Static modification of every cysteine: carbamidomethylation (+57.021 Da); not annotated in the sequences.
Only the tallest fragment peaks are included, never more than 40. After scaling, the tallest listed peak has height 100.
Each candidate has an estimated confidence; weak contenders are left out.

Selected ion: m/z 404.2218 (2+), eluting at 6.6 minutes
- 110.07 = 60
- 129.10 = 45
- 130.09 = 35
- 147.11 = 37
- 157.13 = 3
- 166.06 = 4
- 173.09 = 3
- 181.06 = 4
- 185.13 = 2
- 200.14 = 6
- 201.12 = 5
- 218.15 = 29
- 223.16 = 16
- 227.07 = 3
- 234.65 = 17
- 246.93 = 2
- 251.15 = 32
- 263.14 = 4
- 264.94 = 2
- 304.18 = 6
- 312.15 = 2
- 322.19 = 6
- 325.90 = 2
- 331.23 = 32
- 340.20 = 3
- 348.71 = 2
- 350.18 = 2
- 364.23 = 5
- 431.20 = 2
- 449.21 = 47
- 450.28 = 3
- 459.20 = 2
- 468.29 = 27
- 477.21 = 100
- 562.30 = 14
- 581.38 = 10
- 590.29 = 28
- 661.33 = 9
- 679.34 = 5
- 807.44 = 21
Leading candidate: (-17.03)-QDIHLAK - 99%
Formula: C36H58N10O11; Residues the ladder does not order: none
Fragment ions: [(477.21, "b4"), (110.07, "imm(H)"), (449.21, "a4"), (129.10, "y1-H2O"), (147.11, "y1"), (130.09, "y1-NH3"), (251.15, "internal IH"), (331.23, "y3"), (218.15, "y2"), (590.29, "b5"), (468.29, "y4"), (807.44, "p"), (234.65, "y4++"), (223.16, "internal IH-CO"), (562.30, "a5"), (581.38, "y5"), (661.33, "b6"), (322.19, "internal HLA"), (200.14, "y2-H2O"), (364.23, "internal IHL"), (201.12, "y2-NH3"), (227.07, "b2"), (157.13, "internal LA-CO"), (450.28, "y4-H2O"), (459.20, "b4-H2O"), (312.15, "a3"), (348.71, "y6++"), (185.13, "internal LA")]

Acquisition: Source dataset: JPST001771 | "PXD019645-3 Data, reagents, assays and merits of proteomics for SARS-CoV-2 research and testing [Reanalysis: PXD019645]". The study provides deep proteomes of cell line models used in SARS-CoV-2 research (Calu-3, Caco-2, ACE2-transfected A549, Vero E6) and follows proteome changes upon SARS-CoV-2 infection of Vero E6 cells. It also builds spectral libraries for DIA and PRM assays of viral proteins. Cell lysates digested, peptides fractionated into many fractions (possibly stable isotope labelled), analysed by LC-MS/MS on an Orbitrap Fusion Lumos; reanalysed with MaxQuant. Sample conditions: material: cells. The digest was prepared with trypsin. Instrument used: Orbitrap Fusion Lumos.